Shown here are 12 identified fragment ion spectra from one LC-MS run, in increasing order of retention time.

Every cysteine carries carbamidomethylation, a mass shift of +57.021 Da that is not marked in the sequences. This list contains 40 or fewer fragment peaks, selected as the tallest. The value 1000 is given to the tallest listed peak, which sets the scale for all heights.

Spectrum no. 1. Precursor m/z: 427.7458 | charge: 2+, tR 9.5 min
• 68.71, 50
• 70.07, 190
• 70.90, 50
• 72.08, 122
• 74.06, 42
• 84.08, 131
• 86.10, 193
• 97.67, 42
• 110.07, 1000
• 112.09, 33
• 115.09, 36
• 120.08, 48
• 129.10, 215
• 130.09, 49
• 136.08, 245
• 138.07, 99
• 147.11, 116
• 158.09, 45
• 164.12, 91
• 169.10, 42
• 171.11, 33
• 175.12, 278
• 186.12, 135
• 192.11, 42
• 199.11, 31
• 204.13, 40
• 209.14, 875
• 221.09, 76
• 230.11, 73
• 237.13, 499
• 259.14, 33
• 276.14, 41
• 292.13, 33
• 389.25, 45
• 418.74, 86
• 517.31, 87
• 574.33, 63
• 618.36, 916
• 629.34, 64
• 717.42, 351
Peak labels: {"V immonium": 72.08, "T immonium": 74.06, "L/I immonium": 86.10, "H immonium": 110.07, "R-NH3 immonium": 112.09, "y1-NH3": 158.09, "y1": 175.12, "a2": 209.14, "int. TQ": 230.11, "b2": 237.13, "y2-NH3": 259.14, "y3": 389.25, "precursor-H2O²⁺": 418.74, "y4": 517.31, "y5": 618.36, "y6": 717.42}
Ranking:
1. HVTQLTR (probable, 95%)
Intensity explained: 70%
Observed mass: 853.477 Da
Order taken from the database: L5-T6

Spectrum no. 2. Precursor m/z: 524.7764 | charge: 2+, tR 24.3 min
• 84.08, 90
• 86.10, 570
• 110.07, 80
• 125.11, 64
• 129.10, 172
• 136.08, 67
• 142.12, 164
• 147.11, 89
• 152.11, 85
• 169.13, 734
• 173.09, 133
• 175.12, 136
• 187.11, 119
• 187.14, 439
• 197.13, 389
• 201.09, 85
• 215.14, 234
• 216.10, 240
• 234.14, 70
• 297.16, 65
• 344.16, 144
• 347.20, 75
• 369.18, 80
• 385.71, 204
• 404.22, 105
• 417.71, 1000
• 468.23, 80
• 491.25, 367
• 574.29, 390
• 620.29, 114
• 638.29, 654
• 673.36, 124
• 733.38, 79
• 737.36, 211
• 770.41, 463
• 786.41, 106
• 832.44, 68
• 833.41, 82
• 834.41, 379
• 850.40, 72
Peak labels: {"L/I immonium": 86.10, "int. TA": 173.09, "y1": 175.12, "a2": 187.14, "b2-H2O": 197.13, "b2": 215.14, "int. PVM(ox)": 344.16, "y7²⁺": 369.18, "y8-CH4SO²⁺": 385.71, "y4": 404.22, "y8²⁺": 417.71, "y9²⁺": 468.23, "y5": 491.25, "y6-CH4SO": 574.29, "y6": 638.29, "y7-CH4SO": 673.36, "y7": 737.36, "y8-CH4SO": 770.41, "y8": 834.41}
Ranking:
1. LTPVM(ox)STAGR (confident, 99%)
Intensity explained: 69%
Observed mass: 1047.538 Da
Order taken from the database: T7-G9

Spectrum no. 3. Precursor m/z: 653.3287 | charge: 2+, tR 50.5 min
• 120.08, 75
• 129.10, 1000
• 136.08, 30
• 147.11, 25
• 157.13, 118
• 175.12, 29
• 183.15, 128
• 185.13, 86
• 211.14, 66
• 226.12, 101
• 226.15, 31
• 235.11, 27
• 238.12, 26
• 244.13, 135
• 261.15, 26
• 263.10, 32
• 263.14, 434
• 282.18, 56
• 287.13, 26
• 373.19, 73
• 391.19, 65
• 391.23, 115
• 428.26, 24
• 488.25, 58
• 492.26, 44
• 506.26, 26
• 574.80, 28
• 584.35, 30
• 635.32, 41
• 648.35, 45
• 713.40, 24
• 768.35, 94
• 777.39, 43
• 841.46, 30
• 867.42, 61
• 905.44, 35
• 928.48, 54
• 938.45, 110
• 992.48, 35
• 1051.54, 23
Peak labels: {"a2": 157.13, "y1": 175.12, "b2": 185.13, "y4-CH4SO": 428.26, "y4": 492.26, "y6-CH4SO": 584.35, "y6": 648.35, "y7-CH4SO": 713.40, "y7": 777.39, "y9": 905.44, "y10-CH4SO": 928.48, "y10": 992.48}
Ranking:
1. ALESGAEGVGLM(ox)R (probable, 90%)
Intensity explained: 16%
Observed mass: 1304.643 Da
Order taken from the database: A1-L2, G5-A6, G8-V9, G10-M12

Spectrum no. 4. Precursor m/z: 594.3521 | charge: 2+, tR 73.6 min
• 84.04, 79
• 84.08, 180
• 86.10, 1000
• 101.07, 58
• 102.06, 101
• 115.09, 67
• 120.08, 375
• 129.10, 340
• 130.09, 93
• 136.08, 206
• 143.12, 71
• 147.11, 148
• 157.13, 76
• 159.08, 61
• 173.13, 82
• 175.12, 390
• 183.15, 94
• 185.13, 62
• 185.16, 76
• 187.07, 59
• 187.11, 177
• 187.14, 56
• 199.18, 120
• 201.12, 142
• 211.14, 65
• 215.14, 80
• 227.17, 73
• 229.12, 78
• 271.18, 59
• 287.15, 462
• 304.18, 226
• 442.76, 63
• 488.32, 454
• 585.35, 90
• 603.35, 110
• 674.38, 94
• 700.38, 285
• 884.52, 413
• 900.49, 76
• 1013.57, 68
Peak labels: {"L/I immonium": 86.10, "F immonium": 120.08, "int. IA-CO": 157.13, "int. AD-CO": 159.08, "int. SL-CO": 173.13, "y1": 175.12, "int. PI-CO": 183.15, "int. IA": 185.13, "int. AD": 187.07, "int. LL-CO": 199.18, "int. SL": 201.12, "int. PI": 211.14, "int. LL": 227.17, "y2-NH3": 271.18, "b2-NH3": 287.15, "b2": 304.18, "y8²⁺": 442.76, "y4": 488.32, "b5": 585.35, "y5": 603.35, "y6": 674.38, "b6": 700.38, "y8": 884.52, "b8": 900.49, "b9": 1013.57}
Ranking:
1. FRPIADSLLR (probable, 90%)
Intensity explained: 73%
Observed mass: 1186.690 Da
Order taken from the database: F1-R2, P3-I4, S7-L8

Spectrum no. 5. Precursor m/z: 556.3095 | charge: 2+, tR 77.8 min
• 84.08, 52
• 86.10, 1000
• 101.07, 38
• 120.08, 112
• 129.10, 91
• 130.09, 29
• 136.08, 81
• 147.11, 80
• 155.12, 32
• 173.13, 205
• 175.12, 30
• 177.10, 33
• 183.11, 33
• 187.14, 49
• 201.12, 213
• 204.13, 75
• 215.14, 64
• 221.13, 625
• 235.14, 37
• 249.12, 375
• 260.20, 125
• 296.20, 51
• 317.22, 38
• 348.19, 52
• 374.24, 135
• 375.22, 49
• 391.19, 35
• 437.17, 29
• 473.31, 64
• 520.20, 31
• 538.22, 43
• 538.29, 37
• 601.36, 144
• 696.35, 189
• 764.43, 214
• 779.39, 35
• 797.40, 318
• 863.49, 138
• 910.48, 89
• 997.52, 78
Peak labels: {"K-NH3 immonium": 84.08, "L/I immonium": 86.10, "F immonium": 120.08, "y1-H2O": 129.10, "y1-NH3": 130.09, "Y immonium": 136.08, "y1": 147.11, "y2": 204.13, "a2": 221.13, "b2": 249.12, "y3": 317.22, "b3": 348.19, "y4": 374.24, "int. VYGA": 391.19, "y5": 473.31, "y7": 601.36, "y8": 764.43, "y9": 863.49}
Ranking:
1. TFVYGAVGIGK (confident, 99%)
Intensity explained: 65%
Observed mass: 1110.604 Da
Order taken from the database: T1-F2, G5-A6

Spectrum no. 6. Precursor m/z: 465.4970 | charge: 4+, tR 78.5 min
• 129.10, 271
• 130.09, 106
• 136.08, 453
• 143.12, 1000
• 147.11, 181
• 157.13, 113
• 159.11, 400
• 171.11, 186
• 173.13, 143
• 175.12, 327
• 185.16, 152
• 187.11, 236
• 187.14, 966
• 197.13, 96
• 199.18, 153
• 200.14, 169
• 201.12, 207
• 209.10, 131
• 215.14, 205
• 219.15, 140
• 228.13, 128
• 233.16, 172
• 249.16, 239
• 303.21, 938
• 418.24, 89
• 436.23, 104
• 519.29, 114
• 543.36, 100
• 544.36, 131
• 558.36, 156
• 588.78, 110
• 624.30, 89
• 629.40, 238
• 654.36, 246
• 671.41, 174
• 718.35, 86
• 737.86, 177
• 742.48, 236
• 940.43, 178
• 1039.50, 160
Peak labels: {"Y immonium": 136.08, "a2": 143.12, "b2": 171.11, "y1": 175.12, "int. IT-CO": 187.14, "int. IT-H2O": 197.13, "int. IN-CO": 200.14, "int. AH": 209.10, "int. IT": 215.14, "int. IN": 228.13, "y2": 303.21, "y3": 418.24, "int. NIAH": 436.23, "y4": 519.29, "y9²⁺": 588.78, "y10²⁺": 624.30, "y12²⁺": 737.86, "y7": 940.43, "y8": 1039.50}
Ranking:
1. GITINIAHVEYETDKR (confident, 99%)
Intensity explained: 59%
Observed mass: 1857.959 Da
Order taken from the database: G1-I2, T3-I4, N5-I6, E10-E12

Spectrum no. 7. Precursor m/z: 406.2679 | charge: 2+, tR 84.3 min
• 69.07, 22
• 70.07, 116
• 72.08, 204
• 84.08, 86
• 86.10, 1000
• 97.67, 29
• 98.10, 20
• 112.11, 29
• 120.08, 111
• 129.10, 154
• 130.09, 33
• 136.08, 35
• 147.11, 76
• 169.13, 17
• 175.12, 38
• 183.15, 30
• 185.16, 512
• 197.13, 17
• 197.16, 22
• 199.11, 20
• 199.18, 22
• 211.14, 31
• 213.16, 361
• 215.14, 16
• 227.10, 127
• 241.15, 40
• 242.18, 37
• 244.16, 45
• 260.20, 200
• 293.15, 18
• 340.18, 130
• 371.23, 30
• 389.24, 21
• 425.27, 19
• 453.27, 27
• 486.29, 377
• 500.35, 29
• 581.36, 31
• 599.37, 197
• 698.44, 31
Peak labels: {"P immonium": 70.07, "V immonium": 72.08, "K-NH3 immonium": 84.08, "L/I immonium": 86.10, "y1-H2O": 129.10, "y1-NH3": 130.09, "y1": 147.11, "int. IP-CO": 183.15, "a2": 185.16, "int. IP": 211.14, "b2": 213.16, "y2": 244.16, "int. EIP": 340.18, "int. IEIP": 453.27, "y4": 486.29, "y5-H2O": 581.36, "y5": 599.37, "y6": 698.44}
Ranking:
1. LVIEIPK (probable, 95%)
Intensity explained: 79%
Observed mass: 810.521 Da
Order taken from the database: E4-I5

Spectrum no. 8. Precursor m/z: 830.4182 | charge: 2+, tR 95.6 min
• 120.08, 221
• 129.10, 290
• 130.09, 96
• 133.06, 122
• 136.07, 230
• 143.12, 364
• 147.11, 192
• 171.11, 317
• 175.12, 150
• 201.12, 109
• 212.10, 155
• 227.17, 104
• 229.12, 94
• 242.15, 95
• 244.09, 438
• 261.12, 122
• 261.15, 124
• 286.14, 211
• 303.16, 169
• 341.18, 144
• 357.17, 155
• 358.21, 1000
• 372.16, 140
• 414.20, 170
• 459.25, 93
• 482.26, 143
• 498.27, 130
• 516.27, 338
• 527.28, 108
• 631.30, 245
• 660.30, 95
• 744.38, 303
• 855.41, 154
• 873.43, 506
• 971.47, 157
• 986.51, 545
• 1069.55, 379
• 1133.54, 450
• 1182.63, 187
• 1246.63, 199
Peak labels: {"y1-H2O": 129.10, "y1-NH3": 130.09, "a2": 143.12, "y1": 147.11, "b2": 171.11, "int. LD-CO": 201.12, "int. PN": 212.10, "int. LD": 229.12, "int. QL": 242.15, "int. DQ": 244.09, "int. LM(ox)": 261.12, "y2": 261.15, "b3": 286.14, "y3-NH3": 341.18, "int. LDQ": 357.17, "y3": 358.21, "b4": 414.20, "y4": 459.25, "y5-H2O": 498.27, "y5": 516.27, "b5": 527.28, "y6": 631.30, "y7": 744.38, "y8-H2O": 855.41, "y8": 873.43, "y9": 986.51, "y10-CH4SO": 1069.55, "y10": 1133.54, "y11-CH4SO": 1182.63, "y11": 1246.63}
Ranking:
1. GLDQLM(ox)IELDGTPNK (confident, 99%)
Intensity explained: 83%
Observed mass: 1658.822 Da
Order taken from the database: G1-L2

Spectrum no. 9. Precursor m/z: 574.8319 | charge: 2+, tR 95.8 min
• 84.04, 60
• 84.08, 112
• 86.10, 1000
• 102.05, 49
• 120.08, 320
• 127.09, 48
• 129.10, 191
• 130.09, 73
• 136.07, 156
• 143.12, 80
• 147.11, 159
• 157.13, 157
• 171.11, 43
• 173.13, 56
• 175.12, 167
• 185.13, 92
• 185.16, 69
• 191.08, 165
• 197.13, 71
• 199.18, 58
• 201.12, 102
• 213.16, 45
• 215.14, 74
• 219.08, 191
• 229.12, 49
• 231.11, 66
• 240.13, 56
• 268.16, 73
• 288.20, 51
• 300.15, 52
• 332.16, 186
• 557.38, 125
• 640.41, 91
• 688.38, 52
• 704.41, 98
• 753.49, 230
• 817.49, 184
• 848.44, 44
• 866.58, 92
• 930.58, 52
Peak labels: {"L/I immonium": 86.10, "int. GL-CO": 143.12, "int. AI-CO": 157.13, "int. GL": 171.11, "y1": 175.12, "int. AI": 185.13, "int. LV-CO": 185.16, "a2": 191.08, "int. LV": 213.16, "b2": 219.08, "b3-CH4SO": 268.16, "y2": 288.20, "b3": 332.16, "y5": 557.38, "y6-CH4SO": 640.41, "y6": 704.41, "y7-CH4SO": 753.49, "y7": 817.49, "y8-CH4SO": 866.58, "y8": 930.58}
Ranking:
1. M(ox)AILM(ox)GLVIR (confident, 99%)
Intensity explained: 63%
Observed mass: 1147.649 Da
Order taken from the database: M1-A2, G6-V8

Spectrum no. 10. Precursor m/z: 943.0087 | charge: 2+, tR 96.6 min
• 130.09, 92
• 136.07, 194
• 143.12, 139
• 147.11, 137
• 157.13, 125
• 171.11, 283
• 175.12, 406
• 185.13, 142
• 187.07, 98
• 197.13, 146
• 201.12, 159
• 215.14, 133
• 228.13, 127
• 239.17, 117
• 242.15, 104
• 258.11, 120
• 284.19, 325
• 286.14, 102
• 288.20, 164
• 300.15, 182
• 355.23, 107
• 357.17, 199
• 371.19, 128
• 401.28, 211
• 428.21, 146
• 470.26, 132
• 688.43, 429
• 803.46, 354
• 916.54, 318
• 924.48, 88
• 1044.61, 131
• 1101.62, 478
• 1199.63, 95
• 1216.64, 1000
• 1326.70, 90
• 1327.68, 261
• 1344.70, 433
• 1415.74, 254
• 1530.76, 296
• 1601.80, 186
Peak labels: {"a2": 143.12, "int. AI-CO": 157.13, "b2": 171.11, "y1": 175.12, "int. AI": 185.13, "int. AD": 187.07, "int. TV": 201.12, "int. QL": 242.15, "int. ADA": 258.11, "b3": 284.19, "y2": 288.20, "int. IAD": 300.15, "b4": 355.23, "int. QLD": 357.17, "int. AIAD": 371.19, "y3": 401.28, "b5": 470.26, "y6": 688.43, "y7": 803.46, "y8": 916.54, "y9": 1044.61, "y10": 1101.62, "y11": 1216.64, "y12-H2O": 1326.70, "y12-NH3": 1327.68, "y12": 1344.70, "y13": 1415.74, "y14": 1530.76, "y15": 1601.80}
Ranking:
1. VAIADAQDGQLDSTVLLR (confident, 99%)
Intensity explained: 84%
Observed mass: 1884.003 Da
Order taken from the database: V1-A2, S13-V15

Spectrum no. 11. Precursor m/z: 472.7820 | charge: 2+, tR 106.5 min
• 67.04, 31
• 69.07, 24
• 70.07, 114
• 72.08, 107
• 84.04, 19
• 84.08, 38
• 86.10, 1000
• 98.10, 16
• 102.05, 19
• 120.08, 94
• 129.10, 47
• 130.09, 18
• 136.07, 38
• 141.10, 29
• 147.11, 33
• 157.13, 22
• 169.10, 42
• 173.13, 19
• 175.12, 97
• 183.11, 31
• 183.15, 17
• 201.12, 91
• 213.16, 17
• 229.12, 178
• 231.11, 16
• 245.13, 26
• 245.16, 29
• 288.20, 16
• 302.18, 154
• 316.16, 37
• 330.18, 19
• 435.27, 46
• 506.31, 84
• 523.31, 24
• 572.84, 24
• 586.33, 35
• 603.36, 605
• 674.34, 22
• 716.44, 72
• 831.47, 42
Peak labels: {"P immonium": 70.07, "L/I immonium": 86.10, "F immonium": 120.08, "int. PA-CO": 141.10, "int. PA": 169.10, "y1": 175.12, "a2": 201.12, "b2": 229.12, "y2": 288.20, "y5²⁺": 302.18, "int. PAF": 316.16, "y3": 435.27, "y4": 506.31, "y5-NH3": 586.33, "y5": 603.36, "y6": 716.44, "y7": 831.47}
Ranking:
1. LDIPAFLR (confident, 99%)
Intensity explained: 81%
Observed mass: 943.549 Da
Order taken from the database: none

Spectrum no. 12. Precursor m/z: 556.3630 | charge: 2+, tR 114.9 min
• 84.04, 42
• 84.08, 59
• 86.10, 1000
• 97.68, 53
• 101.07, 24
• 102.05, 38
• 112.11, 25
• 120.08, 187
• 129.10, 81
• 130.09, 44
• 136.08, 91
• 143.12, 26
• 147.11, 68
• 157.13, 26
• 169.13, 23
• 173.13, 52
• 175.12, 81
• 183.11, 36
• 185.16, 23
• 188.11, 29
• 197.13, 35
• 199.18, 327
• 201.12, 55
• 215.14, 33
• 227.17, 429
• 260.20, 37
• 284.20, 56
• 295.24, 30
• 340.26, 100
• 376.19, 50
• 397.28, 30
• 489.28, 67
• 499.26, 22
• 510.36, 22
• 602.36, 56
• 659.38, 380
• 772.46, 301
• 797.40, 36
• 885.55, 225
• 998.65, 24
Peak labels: {"L/I immonium": 86.10, "int. LS-CO": 173.13, "y1": 175.12, "int. LS-H2O": 183.11, "a2": 199.18, "int. LS": 201.12, "b2": 227.17, "int. ILG": 284.20, "b3": 340.26, "y3": 376.19, "y4": 489.28, "b5": 510.36, "y5": 602.36, "y6": 659.38, "y7": 772.46, "y8": 885.55}
Ranking:
1. ILILGLLSNR (confident, 99%)
Intensity explained: 75%
Observed mass: 1110.711 Da
Order taken from the database: S8-N9

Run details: The protein sample was treated with trypsin for digestion. Recorded with HCD fragmentation (instrument: Q Exactive Plus).